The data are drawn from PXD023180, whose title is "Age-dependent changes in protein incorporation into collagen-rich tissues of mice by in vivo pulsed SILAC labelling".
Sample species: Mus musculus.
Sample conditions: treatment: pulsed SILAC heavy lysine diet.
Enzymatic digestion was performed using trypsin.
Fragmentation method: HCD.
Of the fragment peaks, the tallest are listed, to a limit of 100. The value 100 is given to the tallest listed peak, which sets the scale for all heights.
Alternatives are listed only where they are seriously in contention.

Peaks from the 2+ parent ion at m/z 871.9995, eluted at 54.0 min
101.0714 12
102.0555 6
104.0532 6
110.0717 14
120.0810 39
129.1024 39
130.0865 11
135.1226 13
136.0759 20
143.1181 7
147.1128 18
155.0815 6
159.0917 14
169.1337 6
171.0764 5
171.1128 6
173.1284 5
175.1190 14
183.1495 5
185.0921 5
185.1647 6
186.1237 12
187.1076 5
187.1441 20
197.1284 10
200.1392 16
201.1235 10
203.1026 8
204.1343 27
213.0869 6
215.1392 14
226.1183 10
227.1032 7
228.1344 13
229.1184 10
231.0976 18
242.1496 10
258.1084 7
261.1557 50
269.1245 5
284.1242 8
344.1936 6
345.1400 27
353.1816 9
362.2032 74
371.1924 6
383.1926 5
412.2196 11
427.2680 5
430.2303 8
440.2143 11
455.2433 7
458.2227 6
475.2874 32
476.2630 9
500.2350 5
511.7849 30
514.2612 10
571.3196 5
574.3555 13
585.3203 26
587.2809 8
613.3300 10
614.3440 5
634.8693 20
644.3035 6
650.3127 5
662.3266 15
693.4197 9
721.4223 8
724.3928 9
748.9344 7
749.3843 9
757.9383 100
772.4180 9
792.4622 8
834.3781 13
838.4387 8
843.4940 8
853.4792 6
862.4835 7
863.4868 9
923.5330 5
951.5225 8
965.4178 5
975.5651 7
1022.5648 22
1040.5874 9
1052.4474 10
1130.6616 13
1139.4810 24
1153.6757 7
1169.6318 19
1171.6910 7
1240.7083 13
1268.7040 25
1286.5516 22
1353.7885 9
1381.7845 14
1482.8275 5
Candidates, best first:
#1 LDERVPQIAFVITGGK - 0.90
Mods: none | Precursor mass error: +6.8 ppm | Matched intensity: 60% | Bonds covered: 13 of 15 | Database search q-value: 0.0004
Peak assignments:
  101.0714 Imm-Q
  102.0555 Imm-E
  120.0810 Imm-F
  129.1024 y1-H2O
  130.0865 y1-NH3
  147.1128 y1
  169.1337 internal VP-CO
  186.1237 y2-H2O
  187.1076 y2-NH3
  187.1441 internal IT-CO
  197.1284 internal VP
  201.1235 a2
  204.1343 y2
  215.1392 internal IT
  226.1183 internal PQ
  229.1184 b2
  242.1496 internal QI
  261.1557 y3
  344.1936 y4-H2O
  362.2032 y4
  475.2874 y5
  476.2630 b8 2+
  511.7849 b9 2+
  514.2612 b4
  574.3555 y6
  585.3203 b10 2+
  613.3300 b5
  693.4197 y13 2+
  721.4223 y7
  748.9344 y14-H2O 2+
  757.9383 y14 2+
  792.4622 y8
  838.4387 b7
  863.4868 p-NH3 2+
  923.5330 a8
  951.5225 b8
  1022.5648 b9
  1130.6616 y11
  1169.6318 b10
  1240.7083 a11
  1268.7040 b11
  1353.7885 a12
  1381.7845 b12
  1482.8275 b13